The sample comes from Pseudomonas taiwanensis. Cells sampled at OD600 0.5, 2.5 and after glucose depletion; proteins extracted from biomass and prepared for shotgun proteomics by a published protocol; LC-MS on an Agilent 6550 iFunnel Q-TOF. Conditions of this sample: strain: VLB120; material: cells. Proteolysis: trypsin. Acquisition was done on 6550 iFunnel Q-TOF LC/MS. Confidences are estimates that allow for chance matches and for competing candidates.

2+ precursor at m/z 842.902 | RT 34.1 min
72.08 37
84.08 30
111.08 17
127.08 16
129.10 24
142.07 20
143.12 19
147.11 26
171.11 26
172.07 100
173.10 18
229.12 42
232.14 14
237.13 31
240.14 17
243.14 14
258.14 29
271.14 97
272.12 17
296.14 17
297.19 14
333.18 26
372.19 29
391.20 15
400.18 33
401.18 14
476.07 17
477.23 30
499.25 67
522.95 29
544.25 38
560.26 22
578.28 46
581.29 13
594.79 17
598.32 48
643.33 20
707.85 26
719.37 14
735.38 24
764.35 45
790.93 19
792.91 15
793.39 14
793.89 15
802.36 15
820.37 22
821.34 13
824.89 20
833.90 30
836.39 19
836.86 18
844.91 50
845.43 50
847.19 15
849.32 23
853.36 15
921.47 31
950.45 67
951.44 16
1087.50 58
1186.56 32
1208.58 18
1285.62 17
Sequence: GNVEVVHWWTSGGEK
Conf.: high, 99%
Mods: none
Chemical formula: C76H109N21O23
Calculated monoisotopic mass: 1683.8005 Da
Intensity explained: 63%
Bonds covered: 11 of 14
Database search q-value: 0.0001
Protein: Carbohydrate ABC transporter substrate-binding protein (HU747_07625, A0ABR6V4P1)
Position in protein: 28-42
Order not fixed by the main ion series: G1-N2, S11-G12, G13-E14
Peak assignments:
72.08 37 imm(V)
84.08 30 imm(K-NH3)
111.08 17 ?
127.08 16 ?
129.10 24 ?
142.07 20 ?
143.12 19 ?
147.11 26 y1
171.11 26 ?
172.07 100 b2
173.10 18 ?
229.12 42 internal-VE
232.14 14 ?
237.13 31 internal-VH
240.14 17 ?
243.14 14 a3
258.14 29 y2-H2O
271.14 97 b3
272.12 17 ?
296.14 17 ?
297.19 14 ?
333.18 26 y3
372.19 29 y4-H2O
391.20 15 ?
400.18 33 b4
401.18 14 ?
476.07 17 ?
477.23 30 y5
499.25 67 b5
522.95 29 ?
544.25 38 y9^2+
560.26 22 y6-H2O
578.28 46 y6
581.29 13 b6-NH3
594.79 17 ?
598.32 48 b6
643.33 20 y11^2+
707.85 26 y12^2+
719.37 14 ?
735.38 24 b7
764.35 45 y7
790.93 19 ?
792.91 15 ?
793.39 14 ?
793.89 15 ?
802.36 15 ?
820.37 22 ?
821.34 13 ?
824.89 20 ?
833.90 30 p-H2O^2+
836.39 19 ?
836.86 18 ?
844.91 50 ?
845.43 50 ?
847.19 15 ?
849.32 23 ?
853.36 15 ?
921.47 31 b8
950.45 67 y8
951.44 16 ?
1087.50 58 y9
1186.56 32 y10
1208.58 18 b10
1285.62 17 y11